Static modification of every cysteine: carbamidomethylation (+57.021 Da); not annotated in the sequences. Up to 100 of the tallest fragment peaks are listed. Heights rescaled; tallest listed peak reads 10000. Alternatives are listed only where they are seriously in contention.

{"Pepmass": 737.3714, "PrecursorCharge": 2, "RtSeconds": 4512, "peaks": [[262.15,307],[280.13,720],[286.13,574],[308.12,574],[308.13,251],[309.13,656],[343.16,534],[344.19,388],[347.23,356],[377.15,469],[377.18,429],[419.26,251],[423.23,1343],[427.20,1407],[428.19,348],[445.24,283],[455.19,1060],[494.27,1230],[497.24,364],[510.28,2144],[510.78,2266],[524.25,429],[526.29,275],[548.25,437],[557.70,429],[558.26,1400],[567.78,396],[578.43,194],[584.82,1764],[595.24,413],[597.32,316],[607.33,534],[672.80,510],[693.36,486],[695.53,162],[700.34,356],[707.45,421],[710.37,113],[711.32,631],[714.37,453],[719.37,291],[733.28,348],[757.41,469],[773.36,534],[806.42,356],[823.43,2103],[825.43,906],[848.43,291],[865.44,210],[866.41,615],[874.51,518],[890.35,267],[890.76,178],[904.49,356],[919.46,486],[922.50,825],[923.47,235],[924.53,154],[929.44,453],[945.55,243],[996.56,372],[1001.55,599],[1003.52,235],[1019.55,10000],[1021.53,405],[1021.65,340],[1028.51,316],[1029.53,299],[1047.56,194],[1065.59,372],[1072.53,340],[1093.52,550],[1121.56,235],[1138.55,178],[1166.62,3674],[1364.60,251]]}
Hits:
#1 SGYFPVSELATFR (confidence 99%)
Mass error: -1.2 ppm
Bonds covered: 6 of 12
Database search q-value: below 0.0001
From protein: Transketolase (SAMN05444388_10326, A0A1M7E1N8)
Taxon: Flavobacterium johnsoniae
Order not shown by the fragments: S1-Y3, S7-L9, T11-R13
Fragment ions: 423.23 -> y3, 494.27 -> y4, 823.43 -> y7, 922.50 -> y8, 1019.55 -> y9, 510.28 -> y9 2+, 1166.62 -> y10, 308.12 -> b3, 455.19 -> b4, 719.37 -> y6-NH3, 904.49 -> y8-H2O, 1001.55 -> y9-H2O, 280.13 -> a3, 510.78 -> y9 2+ isotope

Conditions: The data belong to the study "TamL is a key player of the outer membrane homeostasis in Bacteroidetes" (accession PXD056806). Sample organism: Flavobacterium johnsoniae. Conditions of this sample: medium: CYE medium. enzyme=trypsin. Spectra from timsTOF Pro.